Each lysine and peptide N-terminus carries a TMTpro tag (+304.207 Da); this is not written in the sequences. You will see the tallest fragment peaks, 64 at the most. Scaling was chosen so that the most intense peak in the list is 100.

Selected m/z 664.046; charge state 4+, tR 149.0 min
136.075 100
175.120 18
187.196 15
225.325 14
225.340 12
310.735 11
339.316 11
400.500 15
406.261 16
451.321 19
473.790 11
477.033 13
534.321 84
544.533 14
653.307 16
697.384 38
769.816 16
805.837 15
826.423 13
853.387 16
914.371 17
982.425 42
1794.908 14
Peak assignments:
- 175.120: y1 +R
- 653.307: y4 +EWY
- 853.387: y6 +AE
- 982.425: y7 +E
- 769.816: y12 2+
- 914.371: y15 2+ +AM[+15.9949]A
- 406.261: b1 +T
- 534.321: b2 +Q
- 697.384: b3 +Y
- 826.423: b4 +E
- 136.075: Imm-Y
Top candidate: TQYEAM[+15.9949]ASSNMHEAEEWYR - very likely, 95% / TQYEAMASSNM[+15.9949]HEAEEWYR - long shot, 5%
The doubt is over which residue is modified.
Calculated mass: 2652.1545 Da
Backbone bonds with an ion: 9 of 18
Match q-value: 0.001
Taxon: Homo sapiens
Neutral mass: 2652.155 Da

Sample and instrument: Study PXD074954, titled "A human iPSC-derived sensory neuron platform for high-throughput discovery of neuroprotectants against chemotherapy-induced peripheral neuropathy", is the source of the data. The sample was prepared from Homo sapiens. Sample details: run type: fraction series; extract: Fe-NTA phosphopeptide enrichment; fraction: 1. Proteolysis was carried out with trypsin. MS instrument: Orbitrap Ascend | fragmentation: HCD.